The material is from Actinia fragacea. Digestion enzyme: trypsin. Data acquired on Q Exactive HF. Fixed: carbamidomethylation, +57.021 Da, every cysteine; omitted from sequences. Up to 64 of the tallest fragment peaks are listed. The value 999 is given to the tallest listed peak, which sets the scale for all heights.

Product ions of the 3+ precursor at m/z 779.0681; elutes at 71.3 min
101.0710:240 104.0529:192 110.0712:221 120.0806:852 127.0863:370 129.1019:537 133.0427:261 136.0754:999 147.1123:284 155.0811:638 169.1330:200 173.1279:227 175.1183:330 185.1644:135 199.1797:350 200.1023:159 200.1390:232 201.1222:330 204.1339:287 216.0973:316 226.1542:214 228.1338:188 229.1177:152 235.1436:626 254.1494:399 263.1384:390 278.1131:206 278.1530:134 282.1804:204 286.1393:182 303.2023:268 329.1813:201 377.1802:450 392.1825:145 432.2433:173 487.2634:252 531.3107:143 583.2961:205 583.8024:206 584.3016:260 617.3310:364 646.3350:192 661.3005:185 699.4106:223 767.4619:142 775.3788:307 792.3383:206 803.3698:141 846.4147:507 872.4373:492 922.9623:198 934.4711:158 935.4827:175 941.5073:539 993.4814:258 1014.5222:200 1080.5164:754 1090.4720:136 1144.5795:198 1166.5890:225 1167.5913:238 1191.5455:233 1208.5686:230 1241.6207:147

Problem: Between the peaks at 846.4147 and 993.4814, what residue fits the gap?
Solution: Peak-to-peak difference 147.0667; matches phenylalanine (F), residue mass 147.0684.

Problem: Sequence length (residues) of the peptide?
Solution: The peptide has 21 residues.

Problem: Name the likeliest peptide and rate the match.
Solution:
1. LLKDPSLCSLQSFAEDVEVGK [secure, 99%]

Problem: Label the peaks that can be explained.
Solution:
Imm-Q: 101.0710
Imm-F: 120.0806
y1-H2O+: 129.1019
Imm-C(cam): 133.0427
y1+: 147.1123
b3-H2O++: 169.1330
a2+: 199.1797
y2+: 204.1339
internal-EVG: 286.1393
y3+: 303.2023
internal-SLQ: 329.1813
y4+: 432.2433
y5+: 531.3107
y6+: 646.3350
b7+: 767.4619
y7+: 775.3788
y8+: 846.4147
y9+: 993.4814
b9+: 1014.5222
y10+: 1080.5164
y11-NH3+: 1191.5455
y11+: 1208.5686